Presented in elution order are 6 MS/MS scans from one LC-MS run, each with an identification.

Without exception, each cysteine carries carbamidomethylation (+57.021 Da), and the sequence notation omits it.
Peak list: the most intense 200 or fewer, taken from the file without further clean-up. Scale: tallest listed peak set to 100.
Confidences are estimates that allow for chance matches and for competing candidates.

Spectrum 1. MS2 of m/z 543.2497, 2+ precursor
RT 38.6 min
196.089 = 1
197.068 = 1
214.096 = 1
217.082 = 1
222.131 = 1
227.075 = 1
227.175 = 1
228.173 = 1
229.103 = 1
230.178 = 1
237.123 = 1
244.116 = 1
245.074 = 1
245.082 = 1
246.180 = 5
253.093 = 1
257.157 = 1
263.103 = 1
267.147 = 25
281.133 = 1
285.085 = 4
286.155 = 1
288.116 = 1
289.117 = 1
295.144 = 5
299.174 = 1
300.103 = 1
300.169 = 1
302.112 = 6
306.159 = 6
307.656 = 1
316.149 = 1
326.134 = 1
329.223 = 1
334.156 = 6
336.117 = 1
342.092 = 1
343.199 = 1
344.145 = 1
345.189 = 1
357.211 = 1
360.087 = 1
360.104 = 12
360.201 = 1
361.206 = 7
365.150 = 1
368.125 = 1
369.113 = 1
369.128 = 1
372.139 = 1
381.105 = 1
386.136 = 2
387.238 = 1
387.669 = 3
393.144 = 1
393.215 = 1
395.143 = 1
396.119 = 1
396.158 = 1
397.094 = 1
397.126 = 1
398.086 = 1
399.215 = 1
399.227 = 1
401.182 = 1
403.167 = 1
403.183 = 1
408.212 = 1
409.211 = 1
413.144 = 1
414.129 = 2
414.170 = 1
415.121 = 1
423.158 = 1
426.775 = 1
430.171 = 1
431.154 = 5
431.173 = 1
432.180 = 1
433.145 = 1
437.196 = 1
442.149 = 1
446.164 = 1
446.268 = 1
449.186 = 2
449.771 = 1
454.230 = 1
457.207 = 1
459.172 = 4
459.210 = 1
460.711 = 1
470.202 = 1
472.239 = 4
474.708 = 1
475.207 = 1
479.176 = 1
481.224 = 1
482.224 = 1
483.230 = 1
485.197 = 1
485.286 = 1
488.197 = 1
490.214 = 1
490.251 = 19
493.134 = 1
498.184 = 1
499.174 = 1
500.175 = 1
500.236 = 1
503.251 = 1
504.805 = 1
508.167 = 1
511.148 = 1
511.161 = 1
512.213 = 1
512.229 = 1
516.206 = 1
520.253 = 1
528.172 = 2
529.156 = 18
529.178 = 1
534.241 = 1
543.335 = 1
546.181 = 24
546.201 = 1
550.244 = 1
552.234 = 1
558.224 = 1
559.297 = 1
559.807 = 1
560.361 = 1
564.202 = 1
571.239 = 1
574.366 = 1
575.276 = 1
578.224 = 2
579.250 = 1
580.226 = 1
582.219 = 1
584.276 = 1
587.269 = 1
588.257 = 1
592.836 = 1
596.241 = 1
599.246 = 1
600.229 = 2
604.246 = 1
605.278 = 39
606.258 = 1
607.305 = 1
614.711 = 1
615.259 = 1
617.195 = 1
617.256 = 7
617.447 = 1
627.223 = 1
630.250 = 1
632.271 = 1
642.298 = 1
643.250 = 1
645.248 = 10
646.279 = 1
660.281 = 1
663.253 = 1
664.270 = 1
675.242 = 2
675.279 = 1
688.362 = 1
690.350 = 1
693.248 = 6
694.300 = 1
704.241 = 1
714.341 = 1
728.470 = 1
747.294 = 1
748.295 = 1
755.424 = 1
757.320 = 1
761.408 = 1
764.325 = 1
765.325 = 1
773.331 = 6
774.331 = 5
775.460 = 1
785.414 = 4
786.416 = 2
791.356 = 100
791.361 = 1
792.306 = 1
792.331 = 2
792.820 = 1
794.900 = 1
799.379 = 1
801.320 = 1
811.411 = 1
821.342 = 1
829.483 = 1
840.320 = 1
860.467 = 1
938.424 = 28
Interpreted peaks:
| m/z | ion |
|---|---|
| 246.18 | y2 |
| 267.15 | a2 |
| 295.14 | b2 |
| 302.11 | internal WD |
| 306.16 | internal FW-28 |
| 326.13 | internal EDV-18 |
| 334.16 | internal FW |
| 342.09 | internal DED-18 |
| 343.20 | y3-18 |
| 344.15 | internal EDV |
| 360.10 | internal DED |
| 361.21 | y3 |
| 387.67 | y6-17^2+ |
| 413.14 | internal WDE-18 |
| 431.15 | internal WDE |
| 459.17 | internal DEDV |
| 460.71 | y7-18^2+ |
| 472.24 | y4-18 |
| 481.22 | b3 |
| 482.22 | b3 iso1 |
| 490.25 | y4 |
| 534.24 | precursor-18^2+ |
| 546.18 | internal WDED |
| 578.22 | internal FWDE |
| 587.27 | y5-18 |
| 605.28 | y5 |
| 791.36 | y6 |
| 840.32 | b6 |
| 938.42 | y7 |
Peptide call: FFWDEDVK
Reliability: 99%
Other candidates: nothing close
Chemical formula: C53H68N10O15 | Species: Caulobacter vibrioides | Order taken from the database: V7-K8

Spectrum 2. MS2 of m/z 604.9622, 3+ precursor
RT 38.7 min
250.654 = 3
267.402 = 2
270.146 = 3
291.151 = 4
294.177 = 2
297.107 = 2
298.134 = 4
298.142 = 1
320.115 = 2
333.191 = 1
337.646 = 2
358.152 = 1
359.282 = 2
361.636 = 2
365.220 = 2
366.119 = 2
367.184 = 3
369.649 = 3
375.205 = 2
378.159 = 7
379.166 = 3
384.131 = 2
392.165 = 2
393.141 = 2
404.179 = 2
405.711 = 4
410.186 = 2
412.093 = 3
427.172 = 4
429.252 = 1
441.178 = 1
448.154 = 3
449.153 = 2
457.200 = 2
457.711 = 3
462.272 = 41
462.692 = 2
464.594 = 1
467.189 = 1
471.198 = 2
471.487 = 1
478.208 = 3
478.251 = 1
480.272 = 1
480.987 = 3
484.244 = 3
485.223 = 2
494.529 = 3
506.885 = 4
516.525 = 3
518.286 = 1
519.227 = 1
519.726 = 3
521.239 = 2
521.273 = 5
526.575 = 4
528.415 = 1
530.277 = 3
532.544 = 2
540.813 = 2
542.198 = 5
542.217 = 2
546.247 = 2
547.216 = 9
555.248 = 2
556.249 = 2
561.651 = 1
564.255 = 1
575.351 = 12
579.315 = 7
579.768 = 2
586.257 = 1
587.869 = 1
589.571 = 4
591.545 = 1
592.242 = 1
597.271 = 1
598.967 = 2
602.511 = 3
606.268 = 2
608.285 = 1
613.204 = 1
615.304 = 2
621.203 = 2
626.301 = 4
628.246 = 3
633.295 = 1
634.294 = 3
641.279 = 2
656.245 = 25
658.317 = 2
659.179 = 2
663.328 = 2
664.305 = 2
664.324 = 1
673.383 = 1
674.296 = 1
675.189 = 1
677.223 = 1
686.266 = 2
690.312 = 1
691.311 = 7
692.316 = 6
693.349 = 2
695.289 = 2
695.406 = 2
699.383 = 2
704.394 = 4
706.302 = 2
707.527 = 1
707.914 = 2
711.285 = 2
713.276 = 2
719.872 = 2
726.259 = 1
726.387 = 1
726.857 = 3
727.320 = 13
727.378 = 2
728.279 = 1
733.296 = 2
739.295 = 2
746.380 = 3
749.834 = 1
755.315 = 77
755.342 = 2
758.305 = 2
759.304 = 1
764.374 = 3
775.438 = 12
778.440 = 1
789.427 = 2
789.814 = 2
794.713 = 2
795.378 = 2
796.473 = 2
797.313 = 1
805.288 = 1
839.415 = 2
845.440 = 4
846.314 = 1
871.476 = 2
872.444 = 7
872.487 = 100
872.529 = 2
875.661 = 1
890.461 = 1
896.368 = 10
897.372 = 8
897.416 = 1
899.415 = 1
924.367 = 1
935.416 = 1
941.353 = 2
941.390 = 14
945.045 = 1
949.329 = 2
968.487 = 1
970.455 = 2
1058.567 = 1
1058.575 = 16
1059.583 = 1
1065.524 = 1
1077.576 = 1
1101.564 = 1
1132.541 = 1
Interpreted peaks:
| m/z | ion |
|---|---|
| 294.18 | y2 |
| 320.12 | b6-17^2+ |
| 365.22 | y3 |
| 369.65 | b7-17^2+ |
| 378.16 | b7^2+ |
| 427.17 | b4 |
| 429.25 | internal IPAF |
| 462.27 | y4 |
| 462.69 | b8-17^2+ |
| 471.20 | b8^2+ |
| 519.73 | b9^2+ |
| 521.27 | y9-17^2+ |
| 542.20 | b5 |
| 546.25 | b10-18^2+ |
| 555.25 | b10^2+ |
| 575.35 | y5 |
| 579.32 | y10^2+ |
| 592.24 | b6-64 |
| 598.97 | precursor-18^3+ |
| 628.25 | a6 |
| 656.25 | b6 |
| 691.31 | b7-64 |
| 692.32 | b7-64 iso1 |
| 704.39 | y6 |
| 727.32 | a7 |
| 755.32 | b7 |
| 775.44 | y7 |
| 872.49 | y8 |
| 924.37 | b8-17 |
| 941.39 | b8 |
| 1058.58 | y9 |
| 1059.58 | y9 iso1 |
Peptide call: AHM(+15.99)ADNVWPAEIPAFK
Reliability: 99%
Other candidates: nothing close
Chemical formula: C83H121N21O23S | Species: Caulobacter vibrioides | Order taken from the database: A1-A4, F15-K16

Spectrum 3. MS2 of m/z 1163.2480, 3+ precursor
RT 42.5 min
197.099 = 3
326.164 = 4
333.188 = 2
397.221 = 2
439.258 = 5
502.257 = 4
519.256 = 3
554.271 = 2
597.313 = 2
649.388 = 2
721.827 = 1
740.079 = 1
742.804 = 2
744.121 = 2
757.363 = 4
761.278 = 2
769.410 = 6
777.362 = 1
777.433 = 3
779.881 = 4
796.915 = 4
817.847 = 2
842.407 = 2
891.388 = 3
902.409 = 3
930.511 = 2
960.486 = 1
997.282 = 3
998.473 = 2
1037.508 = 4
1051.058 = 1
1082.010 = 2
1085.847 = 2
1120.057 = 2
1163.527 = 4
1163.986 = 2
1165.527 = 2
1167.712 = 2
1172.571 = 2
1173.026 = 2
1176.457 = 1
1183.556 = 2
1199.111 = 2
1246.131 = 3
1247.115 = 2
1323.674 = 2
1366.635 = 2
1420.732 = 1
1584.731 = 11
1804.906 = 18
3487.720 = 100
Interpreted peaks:
| m/z | ion |
|---|---|
| 439.26 | internal PDLI |
| 519.26 | y9^2+ |
| 597.31 | y5 |
| 721.83 | b13^2+ |
| 757.36 | b14^2+ |
| 796.92 | y14^2+ |
| 842.41 | b16^2+ |
| 1037.51 | y9 |
| 1246.13 | y23^2+ |
| 1366.64 | y12 |
| 1584.73 | b15 |
| 1804.91 | y16 |
| 3487.72 | precursor |
Peptide call: SVVMDLNHTPAYNAAVPDLIDITPDEVAQHNK
Reliability: 90%
Other candidates: nothing close
Chemical formula: C152H239N41O51S | Species: Caulobacter vibrioides | Order taken from the database: S1-T9, P10-N13, P17-D18, D21-T23, P24-V27, A28-K32

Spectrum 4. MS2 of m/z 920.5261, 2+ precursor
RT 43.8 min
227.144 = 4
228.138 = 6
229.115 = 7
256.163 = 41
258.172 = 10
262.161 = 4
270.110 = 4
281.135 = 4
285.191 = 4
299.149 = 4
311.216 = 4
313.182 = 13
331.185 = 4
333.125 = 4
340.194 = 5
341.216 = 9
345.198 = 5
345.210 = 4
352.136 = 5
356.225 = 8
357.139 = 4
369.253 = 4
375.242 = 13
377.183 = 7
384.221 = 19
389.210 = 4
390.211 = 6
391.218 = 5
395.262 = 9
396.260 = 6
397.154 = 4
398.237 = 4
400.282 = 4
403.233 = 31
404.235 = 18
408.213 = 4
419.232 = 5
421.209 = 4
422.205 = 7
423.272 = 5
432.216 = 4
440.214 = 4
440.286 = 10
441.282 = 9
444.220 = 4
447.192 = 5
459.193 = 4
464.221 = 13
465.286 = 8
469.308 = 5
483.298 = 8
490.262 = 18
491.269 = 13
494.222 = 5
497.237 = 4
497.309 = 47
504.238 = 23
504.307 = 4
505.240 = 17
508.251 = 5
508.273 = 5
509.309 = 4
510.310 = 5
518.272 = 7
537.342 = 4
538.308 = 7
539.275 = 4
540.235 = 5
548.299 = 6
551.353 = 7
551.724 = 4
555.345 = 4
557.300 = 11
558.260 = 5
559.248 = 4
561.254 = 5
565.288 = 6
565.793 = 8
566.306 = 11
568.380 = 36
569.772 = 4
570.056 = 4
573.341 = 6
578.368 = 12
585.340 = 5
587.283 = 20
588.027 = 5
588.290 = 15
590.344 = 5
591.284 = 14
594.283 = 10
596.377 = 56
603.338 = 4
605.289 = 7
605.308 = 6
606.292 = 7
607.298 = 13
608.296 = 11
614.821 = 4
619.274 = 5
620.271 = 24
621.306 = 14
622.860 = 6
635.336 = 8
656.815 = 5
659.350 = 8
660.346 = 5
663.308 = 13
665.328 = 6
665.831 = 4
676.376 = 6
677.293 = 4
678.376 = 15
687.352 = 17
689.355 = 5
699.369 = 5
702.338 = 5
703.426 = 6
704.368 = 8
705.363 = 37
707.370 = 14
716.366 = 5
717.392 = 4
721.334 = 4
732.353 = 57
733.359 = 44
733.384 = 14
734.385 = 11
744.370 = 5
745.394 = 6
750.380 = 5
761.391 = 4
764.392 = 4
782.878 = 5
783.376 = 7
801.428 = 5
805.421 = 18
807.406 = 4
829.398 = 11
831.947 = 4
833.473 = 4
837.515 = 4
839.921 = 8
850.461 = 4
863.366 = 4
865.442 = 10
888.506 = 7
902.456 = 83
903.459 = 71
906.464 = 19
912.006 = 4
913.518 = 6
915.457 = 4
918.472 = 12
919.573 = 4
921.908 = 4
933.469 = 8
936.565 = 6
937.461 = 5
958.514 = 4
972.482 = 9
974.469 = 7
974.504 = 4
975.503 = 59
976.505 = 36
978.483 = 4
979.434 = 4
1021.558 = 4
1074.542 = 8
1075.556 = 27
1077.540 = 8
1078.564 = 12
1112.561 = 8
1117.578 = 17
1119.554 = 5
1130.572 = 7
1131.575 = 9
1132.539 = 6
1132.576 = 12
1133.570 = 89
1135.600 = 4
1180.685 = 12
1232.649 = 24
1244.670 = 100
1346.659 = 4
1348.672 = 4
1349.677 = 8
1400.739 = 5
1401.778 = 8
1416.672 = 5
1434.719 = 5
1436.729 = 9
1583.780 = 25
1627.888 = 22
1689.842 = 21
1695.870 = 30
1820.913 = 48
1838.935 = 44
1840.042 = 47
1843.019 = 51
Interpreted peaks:
| m/z | ion |
|---|---|
| 341.22 | b4 |
| 440.29 | b5 |
| 497.31 | b6 |
| 557.30 | y5-64 |
| 565.79 | y10-17^2+ |
| 568.38 | a7 |
| 578.37 | b7-18 |
| 596.38 | b7 |
| 621.31 | y5 |
| 716.37 | y6-18 |
| 805.42 | y7 |
| 906.46 | y8 |
| 912.01 | precursor-17^2+ |
| 1130.57 | y10-17 |
| 1131.58 | y10-17 iso1 |
| 1132.58 | y10-17 iso2 |
| 1244.67 | y11 |
| 1400.74 | y13 |
| 1627.89 | y16 |
| 1840.04 | precursor |
Peptide call: IVAGVGVPQLTAIM(+15.99)EAVR
Reliability: 90%
Other candidates: nothing close
Chemical formula: C81H142N22O24S | Species: Caulobacter vibrioides | Order taken from the database: I1-V2, A3-G4, P8-L10, A12-I13, M14-R18

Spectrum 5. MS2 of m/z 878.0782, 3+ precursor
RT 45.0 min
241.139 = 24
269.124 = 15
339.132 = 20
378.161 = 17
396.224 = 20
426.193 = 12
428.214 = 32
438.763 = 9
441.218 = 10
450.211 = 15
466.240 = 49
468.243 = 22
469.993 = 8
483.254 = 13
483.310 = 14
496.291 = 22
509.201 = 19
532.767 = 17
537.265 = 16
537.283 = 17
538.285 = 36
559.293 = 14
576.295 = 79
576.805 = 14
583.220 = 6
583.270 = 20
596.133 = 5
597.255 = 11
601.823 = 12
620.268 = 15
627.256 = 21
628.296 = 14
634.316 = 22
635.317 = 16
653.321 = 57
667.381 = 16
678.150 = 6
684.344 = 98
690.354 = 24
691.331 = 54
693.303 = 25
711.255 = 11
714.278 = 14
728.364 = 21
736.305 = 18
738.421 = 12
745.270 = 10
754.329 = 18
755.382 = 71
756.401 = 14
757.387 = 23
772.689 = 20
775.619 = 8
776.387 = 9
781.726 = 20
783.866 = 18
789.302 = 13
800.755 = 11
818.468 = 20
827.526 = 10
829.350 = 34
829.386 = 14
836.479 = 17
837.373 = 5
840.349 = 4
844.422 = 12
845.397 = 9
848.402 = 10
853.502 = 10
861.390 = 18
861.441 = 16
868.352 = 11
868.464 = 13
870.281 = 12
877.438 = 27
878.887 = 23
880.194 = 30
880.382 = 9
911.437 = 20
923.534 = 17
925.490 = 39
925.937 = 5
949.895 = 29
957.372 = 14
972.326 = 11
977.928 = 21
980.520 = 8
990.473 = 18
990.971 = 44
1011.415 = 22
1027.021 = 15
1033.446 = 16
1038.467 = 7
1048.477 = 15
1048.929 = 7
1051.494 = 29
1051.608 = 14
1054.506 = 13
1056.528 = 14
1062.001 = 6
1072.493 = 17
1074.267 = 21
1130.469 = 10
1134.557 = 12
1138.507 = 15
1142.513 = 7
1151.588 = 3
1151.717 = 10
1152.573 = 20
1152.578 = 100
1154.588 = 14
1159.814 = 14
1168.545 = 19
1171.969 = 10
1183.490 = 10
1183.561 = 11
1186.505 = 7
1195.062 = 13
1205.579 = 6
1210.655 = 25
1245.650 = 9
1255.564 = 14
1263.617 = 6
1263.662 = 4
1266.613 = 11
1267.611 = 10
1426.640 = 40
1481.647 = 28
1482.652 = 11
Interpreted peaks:
| m/z | ion |
|---|---|
| 396.22 | b5 |
| 466.24 | y3 |
| 468.24 | internal PEGLA |
| 537.28 | y4 |
| 576.30 | y10^2+ |
| 653.32 | b7 |
| 684.34 | y5 |
| 690.35 | y12^2+ |
| 755.38 | y6 |
| 868.46 | y7 |
| 925.49 | y8 |
| 990.47 | y17^2+ |
| 1051.49 | b10 |
| 1134.56 | y10-17 |
| 1138.51 | b11 |
| 1151.59 | y10 |
| 1266.61 | y11 |
| 1267.61 | y11 iso1 |
| 1481.65 | b14 |
| 1482.65 | b14 iso1 |
Peptide call: GVAAPQEPDWSDLDPEGLAFAYQR
Reliability: 99%
Other candidates: nothing close
Chemical formula: C118H170N30O39 | Species: Caulobacter vibrioides | Order taken from the database: G1-P5, Q6-E7, P8-W10, P15-E16, Y22-R24

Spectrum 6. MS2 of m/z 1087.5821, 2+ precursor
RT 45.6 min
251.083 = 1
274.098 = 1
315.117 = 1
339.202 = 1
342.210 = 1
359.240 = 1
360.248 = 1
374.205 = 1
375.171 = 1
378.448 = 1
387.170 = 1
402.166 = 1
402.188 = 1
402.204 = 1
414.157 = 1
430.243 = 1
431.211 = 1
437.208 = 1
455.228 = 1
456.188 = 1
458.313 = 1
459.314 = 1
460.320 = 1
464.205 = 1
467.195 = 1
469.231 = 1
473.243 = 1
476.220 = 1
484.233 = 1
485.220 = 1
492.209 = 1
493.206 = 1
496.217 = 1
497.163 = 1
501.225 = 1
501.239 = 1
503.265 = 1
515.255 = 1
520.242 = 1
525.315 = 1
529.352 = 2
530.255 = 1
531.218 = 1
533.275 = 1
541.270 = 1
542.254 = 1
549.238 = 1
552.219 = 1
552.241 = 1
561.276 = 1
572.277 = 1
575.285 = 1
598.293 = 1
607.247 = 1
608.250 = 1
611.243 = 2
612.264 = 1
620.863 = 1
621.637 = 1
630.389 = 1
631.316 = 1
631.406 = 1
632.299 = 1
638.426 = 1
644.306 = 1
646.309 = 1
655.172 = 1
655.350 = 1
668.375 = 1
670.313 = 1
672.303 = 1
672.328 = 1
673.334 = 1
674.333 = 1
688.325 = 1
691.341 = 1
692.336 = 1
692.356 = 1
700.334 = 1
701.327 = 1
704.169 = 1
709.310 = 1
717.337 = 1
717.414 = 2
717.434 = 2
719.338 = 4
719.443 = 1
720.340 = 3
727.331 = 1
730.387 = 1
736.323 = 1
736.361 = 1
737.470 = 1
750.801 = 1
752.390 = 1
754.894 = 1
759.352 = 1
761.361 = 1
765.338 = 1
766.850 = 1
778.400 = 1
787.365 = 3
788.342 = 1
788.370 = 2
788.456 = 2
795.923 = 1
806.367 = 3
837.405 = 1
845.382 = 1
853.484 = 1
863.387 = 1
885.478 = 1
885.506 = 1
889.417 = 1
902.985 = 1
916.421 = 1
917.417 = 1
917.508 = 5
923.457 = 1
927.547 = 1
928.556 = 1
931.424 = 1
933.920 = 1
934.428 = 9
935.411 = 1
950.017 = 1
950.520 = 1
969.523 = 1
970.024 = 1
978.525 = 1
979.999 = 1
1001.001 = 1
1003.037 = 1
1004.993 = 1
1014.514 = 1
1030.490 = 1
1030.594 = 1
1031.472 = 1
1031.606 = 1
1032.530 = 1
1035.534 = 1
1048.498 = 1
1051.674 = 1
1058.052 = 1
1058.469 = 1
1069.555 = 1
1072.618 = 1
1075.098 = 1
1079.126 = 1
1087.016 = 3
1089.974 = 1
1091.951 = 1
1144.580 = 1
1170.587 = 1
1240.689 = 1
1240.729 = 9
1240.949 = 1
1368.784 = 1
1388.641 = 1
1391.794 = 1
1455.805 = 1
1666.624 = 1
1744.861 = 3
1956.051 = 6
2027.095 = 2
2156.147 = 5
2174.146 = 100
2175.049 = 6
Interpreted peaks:
| m/z | ion |
|---|---|
| 339.20 | internal GAPL |
| 342.21 | y3-17 |
| 359.24 | y3 |
| 387.17 | b4-18 |
| 458.31 | y4 |
| 492.21 | b5 |
| 529.35 | y5 |
| 531.22 | b6-18 |
| 549.24 | b6 |
| 620.86 | y12^2+ |
| 630.39 | y6 |
| 691.34 | a8 |
| 701.33 | b8-18 |
| 717.43 | y7 |
| 719.34 | b8 |
| 720.34 | b8 iso1 |
| 788.46 | y8 |
| 806.37 | b9 |
| 845.38 | b10-18 |
| 863.39 | b10 |
| 885.51 | y19^2+ |
| 916.42 | b11-18 |
| 917.42 | b11-18 iso1 |
| 917.51 | y9 |
| 934.43 | b11 |
| 950.02 | y20^2+ |
| 950.52 | y20^2+ iso1 |
| 969.52 | y21-18^2+ |
| 970.02 | y21-18^2+ iso1 |
| 978.53 | y21^2+ |
| 1030.59 | y10 |
| 1031.47 | b12 |
| 1031.61 | y10 iso1 |
| 1144.58 | b13 |
| 1240.73 | y12 |
| 1368.78 | y14 |
| 1455.81 | y15 |
| 1956.05 | y21 |
| 2027.10 | y22 |
| 2174.15 | precursor |
Peptide call: FAGESGGLSGAPLLEASTAVLAR
Reliability: 99%
Other candidates: nothing close
Chemical formula: C95H156N26O32 | Species: Caulobacter vibrioides | Order taken from the database: G7-L8, L21-R23

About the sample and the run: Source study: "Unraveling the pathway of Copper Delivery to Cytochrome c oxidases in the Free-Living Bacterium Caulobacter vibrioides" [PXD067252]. The specimen is from Caulobacter vibrioides NA1000. Protease: trypsin. Note that the instrument was timsTOF Pro.